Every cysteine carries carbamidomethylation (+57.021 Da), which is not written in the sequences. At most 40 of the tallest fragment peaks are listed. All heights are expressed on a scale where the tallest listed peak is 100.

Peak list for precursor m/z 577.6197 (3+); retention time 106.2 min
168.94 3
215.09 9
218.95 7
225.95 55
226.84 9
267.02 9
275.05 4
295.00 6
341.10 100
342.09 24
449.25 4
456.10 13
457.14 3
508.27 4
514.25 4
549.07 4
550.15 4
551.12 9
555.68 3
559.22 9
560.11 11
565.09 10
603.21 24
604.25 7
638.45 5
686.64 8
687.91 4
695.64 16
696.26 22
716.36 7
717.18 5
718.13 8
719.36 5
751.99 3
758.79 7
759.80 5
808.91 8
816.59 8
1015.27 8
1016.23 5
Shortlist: {"VDYNHLGTDIFDPKP": 0.90}
Modifications: none
Precursor mass error: +3.5 ppm
Explained intensity: 63%
Organism: Escherichia coli
Marked peaks:
168.94 3 n/a
215.09 9 b2
218.95 7 n/a
225.95 55 y2-H2O
226.84 9 n/a
267.02 9 n/a
275.05 4 n/a
295.00 6 n/a
341.10 100 y3
342.09 24 n/a
449.25 4 n/a
456.10 13 y4
457.14 3 y4 isotope
508.27 4 b9 2+
514.25 4 n/a
549.07 4 n/a
550.15 4 n/a
551.12 9 n/a
555.68 3 b10-H2O 2+
559.22 9 n/a
560.11 11 n/a
565.09 10 b10 2+
603.21 24 y5
604.25 7 y5 isotope
638.45 5 b11 2+
686.64 8 n/a
687.91 4 n/a
695.64 16 n/a
696.26 22 b12 2+
716.36 7 y6
717.18 5 n/a
718.13 8 n/a
719.36 5 n/a
751.99 3 n/a
758.79 7 y13 2+
759.80 5 n/a
808.91 8 n/a
816.59 8 y14 2+
1015.27 8 b9
1016.23 5 b9 isotope

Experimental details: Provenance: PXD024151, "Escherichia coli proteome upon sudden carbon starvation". The biological material was derived from Escherichia coli. Sample conditions: material: cells. The digestion used trypsin. Peptides were fragmented with CID and the spectra were recorded on LTQ Orbitrap Elite. Fragment m/z values are accurate only to about 0.5.